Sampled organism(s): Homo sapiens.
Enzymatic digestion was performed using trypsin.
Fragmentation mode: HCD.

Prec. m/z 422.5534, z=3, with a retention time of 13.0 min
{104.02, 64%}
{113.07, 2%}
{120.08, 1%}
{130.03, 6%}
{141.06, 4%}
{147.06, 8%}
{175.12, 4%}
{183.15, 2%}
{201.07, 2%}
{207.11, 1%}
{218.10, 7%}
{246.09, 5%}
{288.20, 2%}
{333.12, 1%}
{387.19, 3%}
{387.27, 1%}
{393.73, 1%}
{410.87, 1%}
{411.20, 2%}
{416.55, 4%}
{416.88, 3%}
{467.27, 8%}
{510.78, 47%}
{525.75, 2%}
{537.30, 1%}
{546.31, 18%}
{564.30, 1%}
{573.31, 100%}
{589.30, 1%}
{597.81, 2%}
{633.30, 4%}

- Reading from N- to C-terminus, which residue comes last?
  R = arginine.

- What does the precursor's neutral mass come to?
  That works out to 1264.638 Da: (m/z − 1.00728) × 3.

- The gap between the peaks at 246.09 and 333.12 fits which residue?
  The residue mass of serine (S) is 87.03, which matches the gap of 87.03.

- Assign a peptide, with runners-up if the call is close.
  C[Propionamide]ASFRENVLR, probability 0.90

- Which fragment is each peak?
  510.78 → y8++
546.31 → y9++
147.06 → a1
467.27 → y7++
218.10 → a2
246.09 → b2
416.55 → parent-H2O+++
175.12 → y1
416.88 → parent-NH3+++
288.20 → y2
333.12 → b3
537.30 → y9-H2O++
393.73 → y6++
120.08 → imm(F)
387.27 → y3

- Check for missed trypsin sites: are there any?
  The chain stayed uncut after R5, which makes 1.

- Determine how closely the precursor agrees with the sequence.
  By calculation the m/z is 422.5522, which means an error of +2.9 ppm.

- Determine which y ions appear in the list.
  y1, y2, y3, y6, y7, y8 and y9.

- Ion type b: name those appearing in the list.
  b2 and b3.